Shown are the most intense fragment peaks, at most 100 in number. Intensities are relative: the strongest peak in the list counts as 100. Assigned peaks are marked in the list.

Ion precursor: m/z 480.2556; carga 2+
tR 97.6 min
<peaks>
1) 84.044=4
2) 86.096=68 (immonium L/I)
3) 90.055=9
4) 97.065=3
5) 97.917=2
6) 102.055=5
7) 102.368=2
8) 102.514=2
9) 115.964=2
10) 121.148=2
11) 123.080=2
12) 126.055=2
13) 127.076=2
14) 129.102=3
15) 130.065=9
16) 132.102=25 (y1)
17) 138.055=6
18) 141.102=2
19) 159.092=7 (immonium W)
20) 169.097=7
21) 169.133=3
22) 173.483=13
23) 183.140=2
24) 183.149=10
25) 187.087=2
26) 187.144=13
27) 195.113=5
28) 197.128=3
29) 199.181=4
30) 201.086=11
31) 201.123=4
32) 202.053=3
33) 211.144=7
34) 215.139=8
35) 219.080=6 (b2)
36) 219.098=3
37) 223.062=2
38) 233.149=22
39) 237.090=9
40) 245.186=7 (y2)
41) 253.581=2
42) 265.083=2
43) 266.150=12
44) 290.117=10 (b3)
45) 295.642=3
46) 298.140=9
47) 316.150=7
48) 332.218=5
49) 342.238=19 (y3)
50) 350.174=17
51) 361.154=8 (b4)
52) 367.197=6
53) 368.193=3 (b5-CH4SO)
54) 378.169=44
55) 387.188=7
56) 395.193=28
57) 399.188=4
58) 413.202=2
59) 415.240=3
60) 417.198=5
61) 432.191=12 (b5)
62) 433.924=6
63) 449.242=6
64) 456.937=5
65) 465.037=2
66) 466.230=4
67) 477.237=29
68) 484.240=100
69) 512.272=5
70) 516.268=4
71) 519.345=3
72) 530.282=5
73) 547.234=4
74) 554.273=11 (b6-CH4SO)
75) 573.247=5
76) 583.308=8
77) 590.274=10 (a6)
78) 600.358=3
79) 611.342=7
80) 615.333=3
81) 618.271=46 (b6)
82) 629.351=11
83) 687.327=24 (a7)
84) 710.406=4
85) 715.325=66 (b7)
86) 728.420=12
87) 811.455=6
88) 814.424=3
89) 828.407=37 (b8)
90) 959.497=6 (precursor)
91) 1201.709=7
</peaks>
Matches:
1. AM[+15.9949]AAAWPLL (99%)
Modifications: oxidation on M2 | Formula: C45H70N10O11S | Share of listed intensity explained: 38% | Protein match: Poliovirus receptor (PVR, P15151) | Position in protein: 4-12 | Neutral mass: 958.497 Da | Stretches of unproven order: A1-M2
Looks chimeric with: TLSDIVVTL, charge 2, m/z 480.78; its peaks: b2 215.139, y2 233.149, y3 332.218, b4 417.198, b5 530.282, b6 629.351, b7 728.420

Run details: The biological source of the sample is Homo sapiens. Protease treatment was omitted before the peptides were measured. Instrument for these spectra: Orbitrap Fusion.